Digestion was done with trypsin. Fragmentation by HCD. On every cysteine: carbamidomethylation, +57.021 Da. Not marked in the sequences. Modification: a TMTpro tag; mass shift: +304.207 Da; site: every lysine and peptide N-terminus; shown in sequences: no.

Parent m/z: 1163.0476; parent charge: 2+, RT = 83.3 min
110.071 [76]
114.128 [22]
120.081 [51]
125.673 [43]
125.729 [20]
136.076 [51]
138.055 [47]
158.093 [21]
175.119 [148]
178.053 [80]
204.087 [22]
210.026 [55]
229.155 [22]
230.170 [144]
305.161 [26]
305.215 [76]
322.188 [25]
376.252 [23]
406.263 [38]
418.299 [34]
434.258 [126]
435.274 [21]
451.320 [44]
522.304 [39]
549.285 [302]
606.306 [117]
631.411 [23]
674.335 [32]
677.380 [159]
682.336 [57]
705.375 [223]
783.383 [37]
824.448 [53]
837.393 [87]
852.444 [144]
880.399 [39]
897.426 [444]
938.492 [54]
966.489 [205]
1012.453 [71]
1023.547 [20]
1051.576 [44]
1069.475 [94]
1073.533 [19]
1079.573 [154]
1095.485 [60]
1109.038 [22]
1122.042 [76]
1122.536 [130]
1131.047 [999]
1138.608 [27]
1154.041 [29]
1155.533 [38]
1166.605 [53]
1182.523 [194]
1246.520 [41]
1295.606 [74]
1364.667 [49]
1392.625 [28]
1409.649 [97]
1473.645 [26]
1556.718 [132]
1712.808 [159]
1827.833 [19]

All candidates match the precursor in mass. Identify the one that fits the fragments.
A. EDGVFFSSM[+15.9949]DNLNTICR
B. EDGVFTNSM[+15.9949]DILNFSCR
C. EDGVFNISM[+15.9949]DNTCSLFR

C, which is EDGVFNISM[+15.9949]DNTCSLFR. The matched b and y ions number 7 for A, 7 for B and 18 for C.

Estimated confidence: confident, 99%
Interpreted peaks:
175.12: y1 +R
322.19: y2 +F
435.27: y3 +L
522.30: y4 +S
682.34: y5 +C
783.38: y6 +T
897.43: y7 +N
1012.45: y8 +D
1246.52: y10 +SM[+15.9949]
1473.65: y12 +NI
434.26: b1 +E
549.29: b2 +D
606.31: b3 +G
705.38: b4 +V
852.44: b5 +F
966.49: b6 +N
1079.57: b7 +I
1166.61: b8 +S
158.09: y1-NH3
305.16: y2-NH3
880.40: y7-NH3
1095.49: y9-CH4SO
1182.52: y10-CH4SO
1295.61: y11-CH4SO
1409.65: y12-CH4SO
1556.72: y13-CH4SO
1712.81: y15-CH4SO
1827.83: y16-CH4SO
1364.67: b10-CH4SO
406.26: a1
677.38: a4
824.45: a5
938.49: a6
1051.58: a7
1138.61: a8
1131.05: parent-CH4SO++
1154.04: parent-H2O++
120.08: immonium F
305.22: cleaved tag